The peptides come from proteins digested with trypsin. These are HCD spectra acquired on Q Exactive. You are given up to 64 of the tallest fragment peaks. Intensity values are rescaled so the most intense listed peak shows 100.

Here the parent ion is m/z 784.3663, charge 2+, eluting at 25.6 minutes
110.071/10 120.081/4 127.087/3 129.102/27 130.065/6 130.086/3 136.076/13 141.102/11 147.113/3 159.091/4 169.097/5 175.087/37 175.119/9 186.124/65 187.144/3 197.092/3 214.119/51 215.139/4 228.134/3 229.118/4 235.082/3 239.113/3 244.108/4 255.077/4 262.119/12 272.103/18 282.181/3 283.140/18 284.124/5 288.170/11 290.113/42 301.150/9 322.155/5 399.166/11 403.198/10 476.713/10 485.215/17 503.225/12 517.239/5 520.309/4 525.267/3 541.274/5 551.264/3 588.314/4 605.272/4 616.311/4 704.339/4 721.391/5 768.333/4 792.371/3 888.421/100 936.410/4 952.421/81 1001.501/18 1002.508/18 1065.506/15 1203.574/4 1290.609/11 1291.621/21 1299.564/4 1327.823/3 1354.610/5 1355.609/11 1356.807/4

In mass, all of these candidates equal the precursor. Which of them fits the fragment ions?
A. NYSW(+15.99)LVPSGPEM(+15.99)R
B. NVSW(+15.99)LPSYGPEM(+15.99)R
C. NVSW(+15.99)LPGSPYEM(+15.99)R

Candidate B. Ion matches (b and y): 7 for A, 12 for B and 10 for C.

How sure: 0.90
Peak annotations:
| m/z | ion |
|---|---|
| 136.076 | imm. Y |
| 159.091 | imm. W |
| 175.119 | y1 |
| 186.124 | a2 |
| 197.092 | b2-NH3 |
| 214.119 | b2 |
| 262.119 | internal SW(+15.99)-CO |
| 272.103 | internal SW(+15.99)-H2O |
| 283.140 | b3-H2O |
| 284.124 | b3-NH3 |
| 290.113 | internal SW(+15.99) |
| 301.150 | b3 |
| 322.155 | y2 |
| 403.198 | internal SW(+15.99)L |
| 476.713 | y8++ |
| 485.215 | b4-H2O |
| 503.225 | b4 |
| 541.274 | y5-CH4SO |
| 588.314 | a5 |
| 605.272 | y5 |
| 616.311 | b5 |
| 704.339 | y6-CH4SO |
| 768.333 | y6 |
| 888.421 | y8-CH4SO |
| 952.421 | y8 |
| 1001.501 | y9-CH4SO |
| 1002.508 | y9-CH4SO isotope |
| 1065.506 | y9 |
| 1203.574 | y10-CH4SO |
| 1290.609 | y11-CH4SO |
| 1354.610 | y11 |